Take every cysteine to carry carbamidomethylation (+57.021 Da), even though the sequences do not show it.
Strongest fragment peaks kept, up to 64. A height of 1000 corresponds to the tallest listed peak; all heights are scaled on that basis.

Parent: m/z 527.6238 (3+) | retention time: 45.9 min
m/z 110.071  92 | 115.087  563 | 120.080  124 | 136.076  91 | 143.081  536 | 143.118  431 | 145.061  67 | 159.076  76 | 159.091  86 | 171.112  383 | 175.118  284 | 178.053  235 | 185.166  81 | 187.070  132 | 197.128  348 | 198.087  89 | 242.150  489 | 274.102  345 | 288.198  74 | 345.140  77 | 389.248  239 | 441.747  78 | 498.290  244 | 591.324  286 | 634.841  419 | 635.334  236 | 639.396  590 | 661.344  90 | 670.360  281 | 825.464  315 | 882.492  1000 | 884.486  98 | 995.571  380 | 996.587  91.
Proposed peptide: AAVASGELGWLHTLR
Confidence: 99%
Modified residues: none
Chemical formula: C71H113N21O20
Mass error: +1.6 ppm
Bonds covered: 11 of 14
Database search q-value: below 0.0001
Protein's organism: Amycolatopsis mediterranei
Neutral mass: 1579.850 Da
Order not fixed by the main ion series: G6-E7, L11-H12
Ion assignments: H immonium at 110.071, a2 at 115.087, b2 at 143.081, int. AV-CO at 143.118, int. SG at 145.061, int. AS at 159.076, W immonium at 159.091, int. AV at 171.112, y1 at 175.118, int. GE at 187.070, b3 at 242.150, int. SGE at 274.102, y2 at 288.198, int. ASGE at 345.140, y3 at 389.248, y7^2 at 441.747, y8^2 at 498.290, y10^2 at 591.324, y11^2 at 634.841, y5 at 639.396, y12-H2O^2 at 661.344, y12^2 at 670.360, y6 at 825.464, y7 at 882.492, y8 at 995.571

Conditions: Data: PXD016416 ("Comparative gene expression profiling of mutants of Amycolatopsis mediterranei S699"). The analysed material came from Amycolatopsis mediterranei S699. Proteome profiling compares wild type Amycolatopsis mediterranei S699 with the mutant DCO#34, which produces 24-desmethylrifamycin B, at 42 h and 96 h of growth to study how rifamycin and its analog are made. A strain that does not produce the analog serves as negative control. Conditions of this sample: material: cells. Protein digestion was performed with trypsin. Analysis was carried out on Q Exactive.